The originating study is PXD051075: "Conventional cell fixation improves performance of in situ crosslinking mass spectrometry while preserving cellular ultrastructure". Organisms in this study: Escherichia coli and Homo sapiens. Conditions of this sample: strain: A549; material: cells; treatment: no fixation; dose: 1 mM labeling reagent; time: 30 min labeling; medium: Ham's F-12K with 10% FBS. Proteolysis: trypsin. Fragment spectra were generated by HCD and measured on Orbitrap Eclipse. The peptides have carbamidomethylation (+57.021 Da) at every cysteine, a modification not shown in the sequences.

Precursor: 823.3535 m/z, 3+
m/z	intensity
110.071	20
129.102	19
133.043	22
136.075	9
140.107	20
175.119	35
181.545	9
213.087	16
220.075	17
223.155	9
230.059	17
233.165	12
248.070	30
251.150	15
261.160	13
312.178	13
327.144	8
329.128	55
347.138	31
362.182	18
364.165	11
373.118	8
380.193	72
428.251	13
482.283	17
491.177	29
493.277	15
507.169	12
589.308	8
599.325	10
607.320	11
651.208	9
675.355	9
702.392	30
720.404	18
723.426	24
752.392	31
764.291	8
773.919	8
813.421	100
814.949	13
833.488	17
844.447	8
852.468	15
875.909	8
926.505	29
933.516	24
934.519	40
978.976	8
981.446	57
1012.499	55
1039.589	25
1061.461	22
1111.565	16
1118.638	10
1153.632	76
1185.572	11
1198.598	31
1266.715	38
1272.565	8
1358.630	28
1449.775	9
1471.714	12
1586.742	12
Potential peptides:
1) CSVCPDYDLCSVCEGK(+56.03)GLHR: 0.90
PTMs: propionylation on K16; Error: -0.1 ppm; Precursor neutral mass: 2467.039 Da; Order not shown by the fragments: C1-S2, P5-Y7, G15-K16, G17-L18
Ions assigned:
ion	m/z
y1	175.119
y2	312.178
y4	482.283
y6	723.426
y7	852.468
y8	1012.499
y9	1111.565
y10	1198.598
y11	1358.630
y12	1471.714
y13	1586.742
y16++	981.446
y17++	1061.461
b2	248.070
b3	347.138
b4	507.169
b2-H2O	230.059
b3-H2O	329.128
a1	133.043
a2	220.075
internal CPD	373.118
internal PDYD	491.177
internal PDYDLC	764.291
imm H	110.071
imm Y	136.075